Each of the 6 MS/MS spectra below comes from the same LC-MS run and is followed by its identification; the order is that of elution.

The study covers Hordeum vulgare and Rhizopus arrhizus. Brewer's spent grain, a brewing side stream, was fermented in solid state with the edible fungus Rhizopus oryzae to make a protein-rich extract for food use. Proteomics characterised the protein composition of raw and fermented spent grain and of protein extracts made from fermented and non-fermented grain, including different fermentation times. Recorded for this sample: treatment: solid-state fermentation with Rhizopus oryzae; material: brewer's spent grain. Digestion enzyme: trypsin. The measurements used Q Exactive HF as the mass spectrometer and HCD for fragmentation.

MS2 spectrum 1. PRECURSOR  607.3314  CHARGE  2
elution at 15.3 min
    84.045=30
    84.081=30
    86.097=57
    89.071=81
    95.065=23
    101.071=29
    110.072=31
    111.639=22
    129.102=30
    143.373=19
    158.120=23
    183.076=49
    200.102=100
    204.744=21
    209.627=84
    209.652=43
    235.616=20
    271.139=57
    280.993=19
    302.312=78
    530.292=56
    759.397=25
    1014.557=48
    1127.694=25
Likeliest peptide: AQAALQTPTGQK
Conf.: very likely
Elemental formula: C51H88N16O18 | Backbone bonds with an ion: 4 of 11 | Precursor neutral mass: 1212.648 Da | Stretches of unproven order: A1-Q2, A4-L5, Q6-T7, P8-K12
What each peak is:
  84.045 imm. Q-NH3
  84.081 imm. K-NH3
  86.097 imm. L/I
  101.071 imm. Q
  129.102 y1-H2O
  183.076 b2-NH3
  200.102 b2
  271.139 b3
  530.292 y5
  759.397 y7
  1014.557 y10

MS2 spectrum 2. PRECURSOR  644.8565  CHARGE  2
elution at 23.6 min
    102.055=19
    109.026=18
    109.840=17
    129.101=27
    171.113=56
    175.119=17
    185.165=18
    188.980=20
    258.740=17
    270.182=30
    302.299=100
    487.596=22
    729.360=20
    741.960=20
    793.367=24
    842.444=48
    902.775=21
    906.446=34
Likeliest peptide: VAVILM[Oxidation]AGGQGTR
Conf.: very likely
Elemental formula: C54H97N17O17S | Backbone bonds with an ion: 5 of 12 | Precursor neutral mass: 1287.698 Da | Stretches of unproven order: V1-A2, M6-T12
What each peak is:
  171.113 b2
  175.119 y1
  270.182 b3
  729.360 y8-CH4SO
  793.367 y8
  842.444 y9-CH4SO
  906.446 y9

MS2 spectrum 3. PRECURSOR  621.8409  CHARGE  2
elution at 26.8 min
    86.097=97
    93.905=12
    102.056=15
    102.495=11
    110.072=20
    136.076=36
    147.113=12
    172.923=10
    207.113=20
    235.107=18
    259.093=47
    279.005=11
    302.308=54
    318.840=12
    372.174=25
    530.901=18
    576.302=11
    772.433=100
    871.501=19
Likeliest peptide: EEIVPVTVSGGR
Conf.: very likely
Elemental formula: C53H91N15O19 | Backbone bonds with an ion: 3 of 11 | Precursor neutral mass: 1241.667 Da | Stretches of unproven order: P5-R12
What each peak is:
  86.097 imm. L/I
  102.056 a1
  259.093 b2
  372.174 b3
  772.433 y8
  871.501 y9

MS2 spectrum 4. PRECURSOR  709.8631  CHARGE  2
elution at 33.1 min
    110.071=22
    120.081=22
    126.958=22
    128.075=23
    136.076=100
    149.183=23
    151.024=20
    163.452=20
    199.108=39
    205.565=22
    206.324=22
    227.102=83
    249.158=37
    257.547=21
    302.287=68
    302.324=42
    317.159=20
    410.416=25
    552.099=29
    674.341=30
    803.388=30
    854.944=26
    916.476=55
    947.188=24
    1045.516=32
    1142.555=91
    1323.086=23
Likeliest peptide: LYPELEEEGIAR
Conf.: very likely
Elemental formula: C63H99N15O22 | Backbone bonds with an ion: 5 of 11 | Precursor neutral mass: 1417.712 Da | Stretches of unproven order: L1-Y2, E7-R12
What each peak is:
  136.076 imm. Y
  249.158 a2
  674.341 y6
  803.388 y7
  916.476 y8
  1045.516 y9
  1142.555 y10

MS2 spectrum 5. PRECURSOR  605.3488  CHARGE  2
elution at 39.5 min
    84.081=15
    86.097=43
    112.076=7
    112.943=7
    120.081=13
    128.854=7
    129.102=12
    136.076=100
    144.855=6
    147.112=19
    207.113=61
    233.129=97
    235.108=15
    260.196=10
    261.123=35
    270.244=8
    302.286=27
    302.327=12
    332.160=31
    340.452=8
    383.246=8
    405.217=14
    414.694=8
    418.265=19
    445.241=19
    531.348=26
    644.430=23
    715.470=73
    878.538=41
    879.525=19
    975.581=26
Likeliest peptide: YAPYAIIGTLK
Conf.: near certain
Elemental formula: C59H92N12O15 | Backbone bonds with an ion: 8 of 10 | Precursor neutral mass: 1208.683 Da | Stretches of unproven order: Y1-A2, G8-T9
What each peak is:
  84.081 imm. K-NH3
  86.097 imm. L/I
  129.102 y1-H2O
  136.076 imm. Y
  147.112 y1
  207.113 a2
  233.129 int(PY-CO)
  235.108 b2
  260.196 y2
  261.123 int(PY)
  332.160 b3
  418.265 y4
  445.241 int(PYAI)
  531.348 y5
  644.430 y6
  715.470 y7
  878.538 y8
  975.581 y9

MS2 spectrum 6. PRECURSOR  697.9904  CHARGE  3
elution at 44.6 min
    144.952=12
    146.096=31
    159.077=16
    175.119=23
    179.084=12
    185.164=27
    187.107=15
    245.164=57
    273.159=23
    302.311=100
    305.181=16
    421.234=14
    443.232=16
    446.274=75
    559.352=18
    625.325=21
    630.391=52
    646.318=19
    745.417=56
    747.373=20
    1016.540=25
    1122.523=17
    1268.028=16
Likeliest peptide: VSFDM[Oxidation]SEYTGDVDALGTLR
Conf.: very likely
Elemental formula: C89H138N22O34S | Backbone bonds with an ion: 7 of 18 | Precursor neutral mass: 2090.949 Da | Stretches of unproven order: V1-S2, F3-T9, G10-V12, G16-L18
What each peak is:
  175.119 y1
  187.107 b2
  446.274 y4
  559.352 y5
  630.391 y6
  745.417 y7
  1016.540 y10